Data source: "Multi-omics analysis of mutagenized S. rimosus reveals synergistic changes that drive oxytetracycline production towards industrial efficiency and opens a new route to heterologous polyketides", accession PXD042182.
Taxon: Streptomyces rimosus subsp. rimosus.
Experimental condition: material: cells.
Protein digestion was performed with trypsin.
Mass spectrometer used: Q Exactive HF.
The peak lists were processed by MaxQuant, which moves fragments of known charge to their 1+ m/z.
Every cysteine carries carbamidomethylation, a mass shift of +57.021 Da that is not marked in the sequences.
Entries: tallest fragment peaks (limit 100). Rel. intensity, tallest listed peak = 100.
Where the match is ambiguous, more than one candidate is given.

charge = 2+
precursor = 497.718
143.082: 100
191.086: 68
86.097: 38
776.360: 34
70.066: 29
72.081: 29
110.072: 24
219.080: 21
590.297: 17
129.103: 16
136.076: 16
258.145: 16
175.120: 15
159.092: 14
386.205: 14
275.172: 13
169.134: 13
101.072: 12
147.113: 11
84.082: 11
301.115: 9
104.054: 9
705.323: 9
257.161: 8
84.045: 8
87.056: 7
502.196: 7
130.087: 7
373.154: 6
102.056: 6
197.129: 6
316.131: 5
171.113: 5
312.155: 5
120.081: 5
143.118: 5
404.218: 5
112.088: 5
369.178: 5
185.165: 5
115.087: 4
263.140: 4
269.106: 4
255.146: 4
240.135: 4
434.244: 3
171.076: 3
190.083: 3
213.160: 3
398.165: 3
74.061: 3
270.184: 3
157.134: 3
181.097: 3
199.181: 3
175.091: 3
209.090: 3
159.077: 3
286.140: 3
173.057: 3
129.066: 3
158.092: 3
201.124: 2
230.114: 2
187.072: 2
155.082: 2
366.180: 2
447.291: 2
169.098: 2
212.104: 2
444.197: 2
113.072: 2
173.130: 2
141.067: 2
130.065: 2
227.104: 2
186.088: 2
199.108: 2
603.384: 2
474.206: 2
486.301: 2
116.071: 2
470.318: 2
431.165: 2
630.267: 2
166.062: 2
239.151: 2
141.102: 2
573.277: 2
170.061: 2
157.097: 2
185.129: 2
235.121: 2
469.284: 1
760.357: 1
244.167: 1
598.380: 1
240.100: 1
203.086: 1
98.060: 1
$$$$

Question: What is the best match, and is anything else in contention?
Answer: SMADWEQK (very strong)

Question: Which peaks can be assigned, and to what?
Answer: immonium E-H2O 84.045, immonium K-NH3 84.082, immonium Q 101.072, immonium E 102.056, immonium M 104.054, y1-H2O 129.103, y1-NH3 130.087, y1 147.113, immonium W 159.092, a2 191.086, b2 219.080, y2-H2O 257.161, y2-NH3 258.145, y2 275.172, int(ADW) 373.154, y3-H2O 386.205, y3 404.218, int(ADWE) 502.196, y4 590.297, y5 705.323, y6 776.360

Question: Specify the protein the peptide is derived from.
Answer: Catalase (katE, A0ABY3ZCM1), residues 453 to 460.

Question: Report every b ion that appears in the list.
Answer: b2.